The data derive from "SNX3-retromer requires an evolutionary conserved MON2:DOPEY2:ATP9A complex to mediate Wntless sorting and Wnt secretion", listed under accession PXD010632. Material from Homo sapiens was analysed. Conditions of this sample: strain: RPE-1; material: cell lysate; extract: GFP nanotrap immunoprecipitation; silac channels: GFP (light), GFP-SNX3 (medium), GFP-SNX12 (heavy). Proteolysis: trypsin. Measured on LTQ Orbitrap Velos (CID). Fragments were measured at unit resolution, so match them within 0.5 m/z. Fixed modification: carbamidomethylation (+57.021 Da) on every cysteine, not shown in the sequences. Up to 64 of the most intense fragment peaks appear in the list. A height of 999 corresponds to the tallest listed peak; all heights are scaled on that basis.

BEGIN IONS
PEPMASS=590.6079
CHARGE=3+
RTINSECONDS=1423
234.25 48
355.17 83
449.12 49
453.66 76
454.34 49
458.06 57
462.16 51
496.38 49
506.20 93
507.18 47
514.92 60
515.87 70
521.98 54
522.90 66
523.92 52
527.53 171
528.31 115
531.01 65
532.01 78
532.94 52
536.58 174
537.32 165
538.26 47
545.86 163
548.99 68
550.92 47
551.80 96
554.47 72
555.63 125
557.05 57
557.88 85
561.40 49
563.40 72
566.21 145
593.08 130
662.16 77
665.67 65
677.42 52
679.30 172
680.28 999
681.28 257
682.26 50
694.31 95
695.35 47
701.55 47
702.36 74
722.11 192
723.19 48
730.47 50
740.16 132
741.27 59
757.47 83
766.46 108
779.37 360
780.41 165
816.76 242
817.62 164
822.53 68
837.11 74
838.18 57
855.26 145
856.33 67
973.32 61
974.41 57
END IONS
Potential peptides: {"HTENEEDK(+8)VSSSSFR(+10)": "99%"}
Mods: a heavy SILAC label on K8 and a heavy SILAC label on R15; Formula: C59[13C]12H110N16[15N]6O30; Monoisotopic mass: 1768.7983 Da; Mass error: +2.0 ppm; Backbone bonds with an ion: 7 of 14; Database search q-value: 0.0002; Protein match: Bifunctional coenzyme A synthase (COASY, Q13057); Precursor neutral mass: 1768.802 Da
Ions assigned: y4 (506.20), y9++ (515.87), b9++ (545.86), y6 (680.28), y6 iso1 (681.28), b6 (740.16), b6 iso1 (741.27), y13-H2O++ (757.47), y13++ (766.46), y7 (779.37), y7 iso1 (780.41), y14++ (816.76), b7 (855.26), b7 iso1 (856.33), b8-H2O (973.32)